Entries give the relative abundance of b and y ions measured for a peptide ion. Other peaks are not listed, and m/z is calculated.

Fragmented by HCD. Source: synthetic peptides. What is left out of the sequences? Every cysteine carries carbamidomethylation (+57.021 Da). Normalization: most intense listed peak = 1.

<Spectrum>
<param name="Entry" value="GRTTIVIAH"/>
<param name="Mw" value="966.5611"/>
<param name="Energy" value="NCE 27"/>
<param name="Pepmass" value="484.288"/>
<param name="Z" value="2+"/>
<m_z>156.077 214.130 227.114 314.692 340.198 371.235 406.753 439.266 529.309 628.378 653.398 741.462 754.446 812.499</m_z>
<i>1.000 0.011 0.329 0.035 0.060 0.027 0.012 0.024 0.056 0.303 0.013 0.411 0.024 0.893</i>
<ion>"y1" "b2" "y2" "b6++" "y3" "b7++" "b8++" "y4" "b5" "b6" "y6" "b7" "y7" "b8"</ion>
</Spectrum>

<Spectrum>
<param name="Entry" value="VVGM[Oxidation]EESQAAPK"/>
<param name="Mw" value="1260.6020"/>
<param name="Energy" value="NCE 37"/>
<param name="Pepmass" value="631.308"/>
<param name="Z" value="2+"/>
<m_z>147.113 199.144 244.166 256.166 315.203 386.240 403.201 503.729 514.298 532.240 532.244 581.774 601.330 730.373 859.416 947.414 1006.451 1063.472 1162.541</m_z>
<i>0.131 0.347 1.000 0.225 0.283 0.194 0.032 0.058 0.077 0.018 0.018 0.025 0.315 0.266 0.489 0.012 0.042 0.393 0.019</i>
<ion>"y1" "b2" "y2" "b3" "y3" "y4" "b4" "y9++" "y5" "y10++" "b5" "y11++" "y6" "y7" "y8" "b9" "y9" "y10" "y11"</ion>
</Spectrum>

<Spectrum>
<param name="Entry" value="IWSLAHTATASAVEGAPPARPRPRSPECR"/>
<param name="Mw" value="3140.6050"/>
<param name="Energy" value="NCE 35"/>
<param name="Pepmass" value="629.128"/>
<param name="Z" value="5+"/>
<m_z>175.119 281.126 300.171 335.150 387.203 451.219 525.948 529.270 568.634 570.296 577.796 611.648 644.671 663.350 668.350 691.365 697.361 708.383 721.040 748.381 754.722 778.401 788.418 812.084 852.447 857.770 881.449</m_z>
<i>0.404 0.053 0.352 0.313 0.153 0.069 0.167 0.061 0.751 0.081 0.089 1.000 0.480 0.073 0.236 0.086 0.416 0.081 0.248 0.275 0.320 0.547 0.152 0.655 0.162 0.138 0.124</i>
<ion>"y1" "y4++" "b2" "y2" "b3" "y7++" "y13+++" "y8++" "y15+++" "b11++" "y9++" "y16+++" "y17+++" "b20+++" "y18+++" "y11++" "y19+++" "b6" "y20+++" "b15++" "y21+++" "y22+++" "y13++" "y23+++" "y15++" "y24+++" "y25+++"</ion>
</Spectrum>

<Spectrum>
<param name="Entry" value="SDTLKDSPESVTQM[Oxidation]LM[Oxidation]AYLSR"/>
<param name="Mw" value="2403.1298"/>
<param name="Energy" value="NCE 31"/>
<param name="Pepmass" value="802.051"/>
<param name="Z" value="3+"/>
<m_z>175.119 203.066 262.151 304.114 375.235 417.198 435.231 508.749 530.743 538.298 545.293 572.778 580.278 609.336 623.302 630.801 660.320 747.352 756.371 768.348 844.405 869.455 973.447 1016.490 1060.479 1144.549 1159.548 1245.597 1260.595</m_z>
<i>0.364 0.204 0.700 0.256 0.682 0.084 0.061 0.151 0.169 0.608 0.097 0.051 0.054 1.000 0.292 0.258 0.228 0.547 0.921 0.216 0.067 0.822 0.437 0.703 0.402 0.397 0.343 0.398 0.076</i>
<ion>"y1" "b2" "y2" "b3" "y3" "b4" "y7++" "y8++" "b10++" "y4" "b5" "y9++" "b11++" "y5" "y10++" "b12++" "b6" "b7" "y6" "b14++" "b8" "y7" "b9" "y8" "b10" "y9" "b11" "y10" "b12"</ion>
</Spectrum>